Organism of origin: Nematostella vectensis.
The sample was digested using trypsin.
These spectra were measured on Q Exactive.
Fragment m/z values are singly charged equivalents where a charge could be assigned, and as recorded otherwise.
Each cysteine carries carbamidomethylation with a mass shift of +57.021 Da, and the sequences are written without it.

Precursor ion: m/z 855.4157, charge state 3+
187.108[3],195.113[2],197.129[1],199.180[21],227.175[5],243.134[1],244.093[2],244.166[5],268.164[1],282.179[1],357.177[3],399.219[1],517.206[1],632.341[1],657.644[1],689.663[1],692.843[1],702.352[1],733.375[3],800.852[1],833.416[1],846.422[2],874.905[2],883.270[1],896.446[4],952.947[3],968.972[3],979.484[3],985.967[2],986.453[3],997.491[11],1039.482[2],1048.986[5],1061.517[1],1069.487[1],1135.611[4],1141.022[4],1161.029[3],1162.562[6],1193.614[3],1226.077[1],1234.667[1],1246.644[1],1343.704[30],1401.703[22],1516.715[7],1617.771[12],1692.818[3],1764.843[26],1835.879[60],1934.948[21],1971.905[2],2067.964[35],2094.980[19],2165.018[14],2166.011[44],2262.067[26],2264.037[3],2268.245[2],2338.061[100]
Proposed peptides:
* LIGDACVAFTDNCVNGIIANRDR [very high, 99%]
PTMs: only the fixed ones
Chemical formula: C106H174N34O36S2
Mass error: -0.7 ppm
Intensity explained: 64%
Measured neutral mass: 2563.225 Da
Stretches of unproven order: N12-R23
Marked peaks: a2 199.180; b2 227.175; int GDA 244.093; int IGDA 357.177; b4 399.219; y12-NH3^2 692.843; y18-NH3^2 1039.482; y20^2 1141.022; y21-NH3^2 1161.029; y22^2 1226.077; y12 1401.703; y13 1516.715; y14 1617.771; y15 1764.843; y16 1835.879; y17 1934.948; y18 2094.980; y19 2166.011; y21 2338.061